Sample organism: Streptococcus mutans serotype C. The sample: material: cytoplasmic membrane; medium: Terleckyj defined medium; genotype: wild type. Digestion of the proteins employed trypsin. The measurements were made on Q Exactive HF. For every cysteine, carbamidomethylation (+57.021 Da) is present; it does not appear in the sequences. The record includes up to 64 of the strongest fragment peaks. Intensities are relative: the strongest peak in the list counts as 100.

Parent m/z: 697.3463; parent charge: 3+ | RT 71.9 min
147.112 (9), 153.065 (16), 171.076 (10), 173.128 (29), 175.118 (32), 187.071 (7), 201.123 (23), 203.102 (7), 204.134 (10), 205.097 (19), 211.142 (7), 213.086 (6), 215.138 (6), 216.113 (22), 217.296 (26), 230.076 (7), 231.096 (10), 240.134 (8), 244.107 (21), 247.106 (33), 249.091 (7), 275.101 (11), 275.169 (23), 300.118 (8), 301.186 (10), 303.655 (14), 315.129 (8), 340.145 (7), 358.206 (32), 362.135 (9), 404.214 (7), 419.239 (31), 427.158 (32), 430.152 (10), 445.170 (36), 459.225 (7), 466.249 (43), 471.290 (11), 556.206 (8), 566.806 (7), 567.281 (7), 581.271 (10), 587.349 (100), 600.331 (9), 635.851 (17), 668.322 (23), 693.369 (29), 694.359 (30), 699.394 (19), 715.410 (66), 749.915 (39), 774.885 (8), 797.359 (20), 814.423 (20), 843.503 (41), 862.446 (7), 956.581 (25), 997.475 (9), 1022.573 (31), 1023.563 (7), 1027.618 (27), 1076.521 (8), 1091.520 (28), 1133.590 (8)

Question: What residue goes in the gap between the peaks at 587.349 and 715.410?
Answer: gap=128.061; residue=glutamine (Q); residue mass=128.059

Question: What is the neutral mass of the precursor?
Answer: That works out to 2089.017 Da: (m/z − 1.00728) × 3.

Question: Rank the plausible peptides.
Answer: [Gln->pyro-Glu]-QYSTELDNEALKQPTTLR
Estimated probability: 0.90

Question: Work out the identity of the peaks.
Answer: 175.118 -> y1 | 587.349 -> y5 | 715.410 -> y6 | 358.206 -> y6^2+ | 843.503 -> y7 | 956.581 -> y8 | 1027.618 -> y9 | 635.851 -> y11^2+ | 693.369 -> y12^2+ | 749.915 -> y13^2+ | 814.423 -> y14^2+ | 275.101 -> b2 | 362.135 -> b3 | 445.170 -> b4-18 | 247.106 -> a2 | 203.102 -> int. TT | 213.086 -> int. TE-18 | 215.138 -> int. TL | 230.076 -> int. DN | 231.096 -> int. TE | 315.129 -> int. NEA | 430.152 -> int. DNEA

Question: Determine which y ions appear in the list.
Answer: y1, y5, y6, y7, y8, y9, y11, y12, y13 and y14.